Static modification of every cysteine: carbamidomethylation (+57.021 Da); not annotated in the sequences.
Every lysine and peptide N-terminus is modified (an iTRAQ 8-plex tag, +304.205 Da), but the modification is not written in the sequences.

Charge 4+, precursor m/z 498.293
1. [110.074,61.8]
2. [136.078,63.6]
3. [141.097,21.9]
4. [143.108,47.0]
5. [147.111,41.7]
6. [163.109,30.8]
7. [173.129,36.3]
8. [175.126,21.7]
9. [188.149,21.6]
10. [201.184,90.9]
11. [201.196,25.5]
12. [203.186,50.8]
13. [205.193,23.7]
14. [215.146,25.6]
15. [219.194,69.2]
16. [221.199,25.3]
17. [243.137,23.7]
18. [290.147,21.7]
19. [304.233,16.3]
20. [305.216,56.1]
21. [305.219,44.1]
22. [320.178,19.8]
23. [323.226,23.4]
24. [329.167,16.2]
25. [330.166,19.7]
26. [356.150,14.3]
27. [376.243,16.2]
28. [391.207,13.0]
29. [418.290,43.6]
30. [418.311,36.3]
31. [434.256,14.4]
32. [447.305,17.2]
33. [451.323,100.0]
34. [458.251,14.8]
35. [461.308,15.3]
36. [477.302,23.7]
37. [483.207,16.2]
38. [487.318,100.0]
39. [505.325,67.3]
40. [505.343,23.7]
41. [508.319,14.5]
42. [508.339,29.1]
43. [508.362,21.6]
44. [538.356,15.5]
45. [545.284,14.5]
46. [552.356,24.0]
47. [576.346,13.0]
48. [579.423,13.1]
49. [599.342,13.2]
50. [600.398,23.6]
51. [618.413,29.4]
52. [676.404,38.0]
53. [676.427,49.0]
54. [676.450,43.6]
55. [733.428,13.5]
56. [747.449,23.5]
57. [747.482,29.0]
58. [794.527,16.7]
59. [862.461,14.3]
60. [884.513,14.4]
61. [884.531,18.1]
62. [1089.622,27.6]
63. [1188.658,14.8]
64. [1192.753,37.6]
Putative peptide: LSIEIVM[Oxidation]HAPAGK
Assignment confidence: 99%
Could also be: -
Modifications: oxidation on M7
Matched intensity: 30%
Bond coverage: 8 of 12
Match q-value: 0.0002
Protein match: Bet v I/Major latex protein domain-containing protein (Ahy_A08g040489, A0A445BZQ8)
Location: 7-19
Species: Arachis hypogaea
Neutral mass: 1989.143 Da
Residues whose order the peaks leave open: I5-M7, H8-A9, P10-A11
Peak annotations: 451.323 is y(1) | 508.339 is y(2) | 676.427 is y(4) | 884.531 is y(6) | 458.251 is y(10)^3+ | 418.290 is b(1) | 505.325 is b(2) | 618.413 is b(3) | 747.449 is b(4) | 434.256 is y(6)-NH3^2+ | 487.318 is b(2)-H2O | 600.398 is b(3)-H2O | 330.166 is SIE internal | 110.074 is immonium H

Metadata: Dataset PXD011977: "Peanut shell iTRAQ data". Source species: Arachis hypogaea. The peptides come from proteins digested with trypsin. MS used: TripleTOF 5600.